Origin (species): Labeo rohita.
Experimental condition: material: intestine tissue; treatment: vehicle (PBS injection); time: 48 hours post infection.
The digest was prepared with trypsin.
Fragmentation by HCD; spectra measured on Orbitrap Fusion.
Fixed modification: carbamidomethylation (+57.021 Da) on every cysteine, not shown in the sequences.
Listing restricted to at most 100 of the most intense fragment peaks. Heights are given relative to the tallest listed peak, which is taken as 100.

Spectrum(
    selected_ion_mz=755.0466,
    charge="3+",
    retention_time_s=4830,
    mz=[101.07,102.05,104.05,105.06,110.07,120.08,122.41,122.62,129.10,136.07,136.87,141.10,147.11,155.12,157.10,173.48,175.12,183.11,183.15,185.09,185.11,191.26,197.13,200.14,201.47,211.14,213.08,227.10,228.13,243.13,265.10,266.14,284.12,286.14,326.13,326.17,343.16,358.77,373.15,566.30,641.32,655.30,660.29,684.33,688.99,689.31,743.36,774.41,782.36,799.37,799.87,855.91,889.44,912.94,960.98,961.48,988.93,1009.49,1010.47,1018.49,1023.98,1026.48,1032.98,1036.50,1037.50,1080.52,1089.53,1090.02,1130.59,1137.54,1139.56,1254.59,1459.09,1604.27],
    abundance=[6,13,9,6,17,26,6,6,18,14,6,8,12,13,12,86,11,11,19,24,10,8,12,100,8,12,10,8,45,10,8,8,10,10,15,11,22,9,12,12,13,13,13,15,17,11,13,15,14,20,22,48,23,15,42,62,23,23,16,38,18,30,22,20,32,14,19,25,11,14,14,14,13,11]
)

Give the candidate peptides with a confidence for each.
{"NIDPIIDDLDLHDESVANVR": "99%"}

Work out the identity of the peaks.
175.12 -> y1, 774.41 -> y7, 889.44 -> y8, 1026.48 -> y9, 1139.56 -> y10, 1254.59 -> y11, 684.33 -> y12++, 799.37 -> y14++, 855.91 -> y15++, 960.98 -> y17++, 1018.49 -> y18++, 228.13 -> b2, 343.16 -> b3, 1009.49 -> y18-H2O++, 326.13 -> b3-NH3, 1036.50 -> b19-NH3++, 200.14 -> a2, 326.17 -> int. IDP, 102.05 -> immonium E, 110.07 -> immonium H, 799.87 -> y14++ M+1, 961.48 -> y17++ M+1